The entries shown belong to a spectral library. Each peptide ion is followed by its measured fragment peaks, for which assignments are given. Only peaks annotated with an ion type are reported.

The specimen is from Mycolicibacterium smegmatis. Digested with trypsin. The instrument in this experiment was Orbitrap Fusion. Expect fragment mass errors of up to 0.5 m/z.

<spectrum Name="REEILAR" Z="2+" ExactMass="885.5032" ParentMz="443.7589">
<mz>175.1 641.4 528.3 730.5 415.2 158.1 229.2 684.4 601.4 511.3 613.4 624.3 157.1 712.4 359.3 472.4 500.3 642.4 529.3 246.3 129.1 512.2 731.5 342.2 416.3 583.4 695.5</mz>
<height>1.00 0.41 0.41 0.40 0.39 0.35 0.28 0.26 0.24 0.22 0.22 0.19 0.19 0.18 0.15 0.15 0.14 0.12 0.12 0.12 0.10 0.10 0.10 0.09 0.07 0.07 0.05</height>
<assignment>"y(1)" "b(5)" "b(4)" "y(6)" "b(3)" "y(1)-NH3" "y(2)-NH3" "a(6)" "y(5)" "b(4)-NH3" "a(5)" "b(5)-NH3" "y(1)-H2O" "b(6)" "y(3)" "y(4)" "a(4)" "b(5) 13C" "b(4) 13C" "y(2)" "a(1)" "b(4)-NH3 13C" "y(6) 13C" "y(3)-NH3" "b(3) 13C" "y(5)-H2O" "b(6)-NH3"</assignment>
</spectrum>
Est. probability: 99%

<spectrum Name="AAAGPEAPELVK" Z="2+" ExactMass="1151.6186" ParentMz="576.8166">
<mz>441.9 129.0 585.4 143.1 656.5 147.1 939.6 882.6 340.2 785.5 246.2 470.3 214.1 586.4 767.5 1010.7 883.5 657.4 786.5 359.3 243.1 940.5</mz>
<height>1.00 0.88 0.54 0.46 0.41 0.31 0.30 0.26 0.25 0.24 0.20 0.14 0.12 0.11 0.11 0.10 0.09 0.08 0.08 0.07 0.06 0.05</height>
<assignment>"y(8)(2+)" "y(1)-H2O" "y(5)" "b(2)" "y(6)" "y(1)" "y(9)" "y(8)" "a(5)" "y(7)" "y(2)" "y(9)(2+) or y(4)-H2O" "b(3)" "y(5) 13C" "y(7)-H2O" "y(10)" "y(8) 13C" "y(6) 13C" "y(7) 13C" "y(3)" "a(4)" "y(9) 13C"</assignment>
</spectrum>
Est. probability: 99%